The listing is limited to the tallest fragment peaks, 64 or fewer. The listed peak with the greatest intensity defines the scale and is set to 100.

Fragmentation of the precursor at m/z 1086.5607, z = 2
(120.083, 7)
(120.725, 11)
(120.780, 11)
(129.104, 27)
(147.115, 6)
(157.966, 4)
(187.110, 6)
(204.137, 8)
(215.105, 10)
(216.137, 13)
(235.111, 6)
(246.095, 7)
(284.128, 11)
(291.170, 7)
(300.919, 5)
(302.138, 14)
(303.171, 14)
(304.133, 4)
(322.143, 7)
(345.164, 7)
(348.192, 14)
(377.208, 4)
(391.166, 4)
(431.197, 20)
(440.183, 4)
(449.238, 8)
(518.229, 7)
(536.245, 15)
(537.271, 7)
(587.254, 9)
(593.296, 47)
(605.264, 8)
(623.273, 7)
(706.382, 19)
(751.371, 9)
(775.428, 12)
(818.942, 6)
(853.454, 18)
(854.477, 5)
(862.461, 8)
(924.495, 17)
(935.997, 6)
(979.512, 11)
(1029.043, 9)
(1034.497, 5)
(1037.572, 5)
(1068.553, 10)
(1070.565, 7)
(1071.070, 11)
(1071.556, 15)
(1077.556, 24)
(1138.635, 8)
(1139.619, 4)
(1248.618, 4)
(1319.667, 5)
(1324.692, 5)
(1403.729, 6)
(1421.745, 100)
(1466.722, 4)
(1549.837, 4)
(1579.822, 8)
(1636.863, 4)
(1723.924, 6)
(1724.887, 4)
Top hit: DVSFSSKPGETIAFIGSTGSGK, probability 99%
Modified residues: none; Calculated mass: 2171.0746 Da; Error: +14.8 ppm; Backbone bonds with an ion: 19 of 21; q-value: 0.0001; Measured neutral mass: 2171.107 Da; Order not shown by the fragments: G9-E10, G16-S17
Fragment matches:
y1: 147.115
y2: 204.137
y3: 291.170
y4: 348.192
y5: 449.238
y7: 593.296
y8: 706.382
y9: 853.454
y10: 924.495
y11: 1037.572
y12: 1138.635
y14: 1324.692
y15: 1421.745
y16: 1549.837
y16^2: 775.428
y17: 1636.863
y17^2: 818.942
y18: 1723.924
y18^2: 862.461
y19^2: 935.997
y20^2: 979.512
y21^2: 1029.043
b2: 215.105
b3: 302.138
b5: 536.245
b6: 623.273
b7: 751.371
b10: 1034.497
b12: 1248.618
b13: 1319.667
b14: 1466.722
b15: 1579.822
y1-H2O: 129.104
y15-H2O: 1403.729
b3-H2O: 284.128
b4-H2O: 431.197
b5-H2O: 518.229
b6-H2O: 605.264
a2: 187.110
precursor-H2O^2: 1077.556
internal SK: 216.137
internal SF: 235.111
internal SSK: 303.171
internal SFS-H2O: 304.133
internal SFS: 322.143
imm F: 120.083

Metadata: Digestion of the proteins employed trypsin. Acquisition: HCD on Q Exactive HF-X.